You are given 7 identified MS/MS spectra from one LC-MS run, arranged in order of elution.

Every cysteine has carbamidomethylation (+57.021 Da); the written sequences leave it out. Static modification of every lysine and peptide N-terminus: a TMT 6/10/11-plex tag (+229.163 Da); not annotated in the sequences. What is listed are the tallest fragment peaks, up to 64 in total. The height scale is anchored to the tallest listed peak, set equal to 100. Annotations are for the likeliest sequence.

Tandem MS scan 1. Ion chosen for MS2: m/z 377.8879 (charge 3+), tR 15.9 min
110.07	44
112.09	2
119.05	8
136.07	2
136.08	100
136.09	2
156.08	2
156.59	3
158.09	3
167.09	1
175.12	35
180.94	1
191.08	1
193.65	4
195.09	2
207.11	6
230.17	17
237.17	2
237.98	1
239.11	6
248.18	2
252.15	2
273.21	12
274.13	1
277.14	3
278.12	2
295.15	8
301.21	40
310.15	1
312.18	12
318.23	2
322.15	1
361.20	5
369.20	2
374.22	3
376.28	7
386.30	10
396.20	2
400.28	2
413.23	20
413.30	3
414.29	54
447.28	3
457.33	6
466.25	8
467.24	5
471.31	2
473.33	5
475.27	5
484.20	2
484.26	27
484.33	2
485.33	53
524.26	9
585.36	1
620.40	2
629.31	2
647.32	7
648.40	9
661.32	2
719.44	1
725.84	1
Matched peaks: imm(Y) at 136.08, b(2) at 414.29, b(3) at 485.33, imm(H) at 110.07, b(1) at 301.21, y(1) at 175.12, y(4) at 484.26, y(3) at 413.23, intact tag at 230.17, a(1) at 273.21, y(2) at 312.18, a(2) at 386.30, b(4) at 648.40, y(4)-H2O at 466.25, y(2)-NH3 at 295.15, y(5) at 647.32, a(3) at 457.33, y(3) 2+ at 207.11, internal TH at 239.11, y(4)-NH3 at 467.24, y(2) 2+ at 156.59, y(1)-NH3 at 158.09, imm(R-NH3) at 112.09, a(4) at 620.40, y(3)-NH3 at 396.20, y(5)-H2O at 629.31, b(5) at 719.44, internal ATH at 310.15
Peptide: AIAYATHR
P(correct): 0.99
Chemical formula: C48[13C]4H83N14[15N]O13
Precursor error: +1.7 ppm
Matched intensity: 84%
Bond coverage: 7 of 7
Source protein: Proteasome subunit beta type-8 (PSMB8, P28062)
Observed mass: 1130.642 Da

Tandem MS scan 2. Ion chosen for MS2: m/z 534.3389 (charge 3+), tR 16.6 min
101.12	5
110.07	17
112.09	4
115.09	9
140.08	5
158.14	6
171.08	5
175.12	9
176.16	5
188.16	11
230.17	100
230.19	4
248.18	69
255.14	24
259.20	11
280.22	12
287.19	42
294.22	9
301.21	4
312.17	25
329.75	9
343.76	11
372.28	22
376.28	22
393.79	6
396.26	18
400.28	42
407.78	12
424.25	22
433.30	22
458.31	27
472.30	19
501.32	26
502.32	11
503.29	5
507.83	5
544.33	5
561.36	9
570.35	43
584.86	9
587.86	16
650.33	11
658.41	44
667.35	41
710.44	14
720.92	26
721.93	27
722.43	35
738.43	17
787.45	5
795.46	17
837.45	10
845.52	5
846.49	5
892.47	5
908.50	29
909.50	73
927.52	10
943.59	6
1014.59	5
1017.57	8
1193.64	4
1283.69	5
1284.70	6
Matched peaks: intact tag at 230.17, y(4) at 658.41, y(1) at 376.28, y(2) at 433.30, b(4) 2+ at 472.30, b(3) 2+ at 407.78, b(2) 2+ at 343.76, y(3) at 561.36, b(1) 2+ at 294.22, b(6) 2+ at 584.86, b(4) at 943.59, y(5) at 787.45, y(3)-NH3 at 544.33, y(7) at 1014.59
Peptide: KVQEPQGK
P(correct): 0.99
Chemical formula: C63[13C]12H128N15[15N]3O19
Precursor error: +2.0 ppm
Matched intensity: 24%
Bond coverage: 7 of 7
Source protein: Vitamin K epoxide reductase complex subunit 1 (VKORC1, Q9BQB6)
Observed mass: 1599.995 Da

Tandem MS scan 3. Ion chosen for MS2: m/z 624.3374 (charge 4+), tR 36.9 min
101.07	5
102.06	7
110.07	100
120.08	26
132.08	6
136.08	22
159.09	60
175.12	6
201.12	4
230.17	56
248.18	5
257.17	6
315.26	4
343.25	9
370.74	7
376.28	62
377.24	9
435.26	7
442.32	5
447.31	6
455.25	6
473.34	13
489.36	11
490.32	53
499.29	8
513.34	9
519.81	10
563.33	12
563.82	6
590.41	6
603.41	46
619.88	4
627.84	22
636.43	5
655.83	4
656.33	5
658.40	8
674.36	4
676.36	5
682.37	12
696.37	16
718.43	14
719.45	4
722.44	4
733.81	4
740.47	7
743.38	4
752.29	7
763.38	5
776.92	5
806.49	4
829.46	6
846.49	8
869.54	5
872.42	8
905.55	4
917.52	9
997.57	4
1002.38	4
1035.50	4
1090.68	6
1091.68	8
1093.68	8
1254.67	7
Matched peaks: imm(H) at 110.07, y(1) at 376.28, imm(W) at 159.09, intact tag at 230.17, b(2) at 490.32, b(3) at 603.41, imm(F) at 120.08, b(8) 2+ at 627.84, b(9) 2+ at 696.37, y(4) at 718.43, y(6) at 917.52, b(1) at 377.24, y(5) at 846.49, b(6) 2+ at 499.29, b(4) at 740.47, b(5) 2+ at 435.26, b(8) at 1254.67, b(4) 2+ at 370.74, imm(E) at 102.06, y(5)-NH3 at 829.46, imm(Q) at 101.07, b(6) at 997.57
Peptide: FLIHEQQEHWAQDLNK
P(correct): 0.99
Chemical formula: C108[13C]8H174N28[15N]2O31
Precursor error: +1.4 ppm
Matched intensity: 66%
Bond coverage: 12 of 15
Source protein: 1-phosphatidylinositol 4,5-bisphosphate phosphodiesterase gamma-2 (PLCG2, P16885)
Observed mass: 2493.320 Da

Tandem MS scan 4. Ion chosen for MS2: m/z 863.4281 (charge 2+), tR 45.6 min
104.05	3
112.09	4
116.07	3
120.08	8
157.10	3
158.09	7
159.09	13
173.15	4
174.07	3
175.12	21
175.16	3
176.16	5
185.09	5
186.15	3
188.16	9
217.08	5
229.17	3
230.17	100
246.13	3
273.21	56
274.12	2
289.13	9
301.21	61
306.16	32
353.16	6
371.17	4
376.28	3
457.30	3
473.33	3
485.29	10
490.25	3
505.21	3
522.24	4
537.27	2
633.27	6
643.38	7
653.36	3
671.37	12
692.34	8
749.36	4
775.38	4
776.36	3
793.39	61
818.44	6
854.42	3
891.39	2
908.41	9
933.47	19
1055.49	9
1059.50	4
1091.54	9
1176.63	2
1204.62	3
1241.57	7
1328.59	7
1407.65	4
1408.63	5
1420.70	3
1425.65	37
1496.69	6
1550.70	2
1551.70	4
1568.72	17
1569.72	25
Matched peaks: intact tag at 230.17, y(7) at 793.39, b(1) at 301.21, a(1) at 273.21, y(12) at 1425.65, y(2) at 306.16, y(1) at 175.12, b(6) at 933.47, imm(W) at 159.09, b(4) at 671.37, b(3) at 485.29, y(9) at 1055.49, y(2)-NH3 at 289.13, y(8) at 908.41, b(8) at 1091.54, imm(F) at 120.08, y(6) at 692.34, y(1)-NH3 at 158.09, a(4) at 643.38, y(11) at 1328.59, y(10) at 1241.57, internal PSWFD at 633.27, b(5) at 818.44, internal PSW-H2O at 353.16, internal PS at 185.09, internal DT at 217.08, y(12)-NH3 at 1408.63, internal PSW at 371.17, y(4) at 522.24, y(7)-H2O at 775.38, y(12)-H2O at 1407.65, imm(R-NH3) at 112.09, y(4)-NH3 at 505.21, y(7)-NH3 at 776.36, b(9) at 1204.62, a(3) at 457.30, b(4)-H2O at 653.36, b(11) at 1420.70, imm(M) at 104.05, internal PS-CO at 157.10, precursor-H2O 2+ at 854.42, y(8)-NH3 at 891.39, a(9) at 1176.63
Peptide: APSWFDTGLSEMR
P(correct): 0.99
Chemical formula: C74[13C]4H117N18[15N]O23S
Precursor error: +1.2 ppm
Matched intensity: 84%
Bond coverage: 11 of 12
Source protein: Alpha-crystallin B chain (CRYAB, P02511)
Observed mass: 1724.842 Da

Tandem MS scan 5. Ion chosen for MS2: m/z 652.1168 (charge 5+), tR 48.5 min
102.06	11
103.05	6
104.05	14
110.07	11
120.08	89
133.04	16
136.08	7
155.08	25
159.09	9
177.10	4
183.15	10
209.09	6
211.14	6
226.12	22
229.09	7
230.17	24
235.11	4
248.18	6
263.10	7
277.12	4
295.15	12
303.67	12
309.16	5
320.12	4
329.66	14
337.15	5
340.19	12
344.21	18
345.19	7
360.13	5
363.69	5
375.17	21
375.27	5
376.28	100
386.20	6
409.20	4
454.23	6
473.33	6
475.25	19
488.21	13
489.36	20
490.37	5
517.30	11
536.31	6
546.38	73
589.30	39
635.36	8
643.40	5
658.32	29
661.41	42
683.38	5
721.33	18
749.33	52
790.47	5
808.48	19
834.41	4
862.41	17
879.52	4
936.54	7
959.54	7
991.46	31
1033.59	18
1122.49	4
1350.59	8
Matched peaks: y(1) at 376.28, imm(F) at 120.08, y(3) at 546.38, b(4) at 749.33, y(4) at 661.41, b(3) at 589.30, b(6) at 991.46, internal PG at 155.08, intact tag at 230.17, internal PGA at 226.12, y(2) at 489.36, b(2) at 475.25, y(5) at 808.48, b(1) at 344.21, y(8) at 1033.59, a(4) at 721.33, b(5) at 862.41, imm(C(cam)) at 133.04, imm(M) at 104.05, internal PGAFD at 488.21, internal PLE at 340.19, imm(E) at 102.06, y(8) 2+ at 517.30, internal PL-CO at 183.15, b(10) at 1350.59, y(7) at 936.54, internal FD at 263.10, internal GGN at 229.09, internal PL at 211.14, internal NPLE at 454.23, y(4)-H2O at 643.40, y(5)-H2O at 790.47, internal MGGN at 360.13, b(7) at 1122.49, internal FD-CO at 235.11, internal FE at 277.12, internal FDG at 320.12, y(6) at 879.52
Peptide: NMNCIEMGGNPLENSGFEPGAFDGLK
P(correct): 0.99
Chemical formula: C134[13C]8H220N34[15N]2O45S3
Precursor error: +2.2 ppm
Matched intensity: 79%
Bond coverage: 16 of 25
Source protein: Biglycan (BGN, P21810)
Observed mass: 3255.548 Da

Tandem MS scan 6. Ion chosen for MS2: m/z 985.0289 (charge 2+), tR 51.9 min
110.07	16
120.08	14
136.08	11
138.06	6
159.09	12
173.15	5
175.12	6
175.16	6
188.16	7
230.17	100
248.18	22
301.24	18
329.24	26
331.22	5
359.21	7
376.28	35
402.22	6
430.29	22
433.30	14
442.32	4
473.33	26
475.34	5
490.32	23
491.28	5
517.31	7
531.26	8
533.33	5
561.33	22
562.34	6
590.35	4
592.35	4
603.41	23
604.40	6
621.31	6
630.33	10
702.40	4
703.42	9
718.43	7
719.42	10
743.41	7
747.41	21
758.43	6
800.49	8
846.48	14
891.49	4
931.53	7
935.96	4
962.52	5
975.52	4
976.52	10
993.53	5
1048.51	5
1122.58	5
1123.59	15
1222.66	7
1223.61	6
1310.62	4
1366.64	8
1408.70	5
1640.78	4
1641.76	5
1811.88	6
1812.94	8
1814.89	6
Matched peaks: intact tag at 230.17, y(1) at 376.28, b(1) at 329.24, y(4) at 603.41, y(3) at 490.32, b(3) at 561.33, b(2) at 430.29, b(4) at 747.41, a(1) at 301.24, y(8) at 1123.59, imm(F) at 120.08, b(5) at 846.48, y(2) at 433.30, imm(W) at 159.09, y(7) at 976.52, y(9) at 1222.66, y(5) at 718.43, a(3) at 533.33, b(7) at 1122.58
Peptide: VTMWVFEEDIGGK
P(correct): 0.99
Chemical formula: C85[13C]8H143N17[15N]2O25S
Precursor error: +0.0 ppm
Matched intensity: 55%
Bond coverage: 12 of 12
Source protein: Glycerol-3-phosphate dehydrogenase [NAD(+)], cytoplasmic (GPD1, P21695)
Observed mass: 1968.043 Da

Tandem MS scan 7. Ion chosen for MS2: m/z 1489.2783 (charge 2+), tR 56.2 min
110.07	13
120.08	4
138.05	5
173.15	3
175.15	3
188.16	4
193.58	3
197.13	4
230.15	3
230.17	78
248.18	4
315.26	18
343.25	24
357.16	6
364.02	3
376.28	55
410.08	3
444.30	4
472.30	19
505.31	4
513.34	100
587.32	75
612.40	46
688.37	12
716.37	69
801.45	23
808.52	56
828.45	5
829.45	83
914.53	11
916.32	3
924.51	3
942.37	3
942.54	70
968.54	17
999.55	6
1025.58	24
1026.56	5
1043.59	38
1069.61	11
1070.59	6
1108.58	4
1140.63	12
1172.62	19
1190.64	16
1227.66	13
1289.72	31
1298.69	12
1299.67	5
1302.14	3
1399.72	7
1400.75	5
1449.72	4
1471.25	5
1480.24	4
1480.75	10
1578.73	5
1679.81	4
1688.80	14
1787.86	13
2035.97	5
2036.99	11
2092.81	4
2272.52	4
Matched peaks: y(2) at 513.34, b(5) at 829.45, intact tag at 230.17, b(3) at 587.32, b(6) at 942.54, b(4) at 716.37, y(5) at 808.52, y(1) at 376.28, y(3) at 612.40, b(7) at 1043.59, b(9) at 1289.72, b(1) at 343.25, b(7)-H2O at 1025.58, a(5) at 801.45, b(8)-H2O at 1172.62, b(2) at 472.30, a(1) at 315.26, y(6) at 968.54, b(8) at 1190.64, y(13) at 1688.80, imm(H) at 110.07, y(9) at 1227.66, y(8) at 1140.63, y(10) at 1298.69, a(4) at 688.37, y(7) at 1069.61, precursor-NH3 2+ at 1480.75, internal CPV at 357.16, internal PV at 197.13, imm(F) at 120.08, b(12) at 1679.81, a(2) at 444.30, precursor-H2O 2+ at 1480.24, b(6)-H2O at 924.51
Peptide: IEDELITFVCETASATCPVVHK
P(correct): 0.99
Chemical formula: C125[13C]8H215N29[15N]2O41S2
Precursor error: +2.6 ppm
Matched intensity: 87%
Bond coverage: 18 of 21
Source protein: Collagen alpha-1(XIV) chain (COL14A1, Q05707)
Observed mass: 2976.542 Da

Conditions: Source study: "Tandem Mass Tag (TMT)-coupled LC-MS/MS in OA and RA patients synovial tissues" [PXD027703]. The biological source of the sample is Homo sapiens. Sample conditions: run type: fraction series; material: synovial tissue; mixed groups: rheumatoid arthritis pools and osteoarthritis pools; extract: high pH reversed-phase peptide fraction. Cleaved with trypsin. The peptide ions were fragmented by HCD; the mass spectrometer was Q Exactive.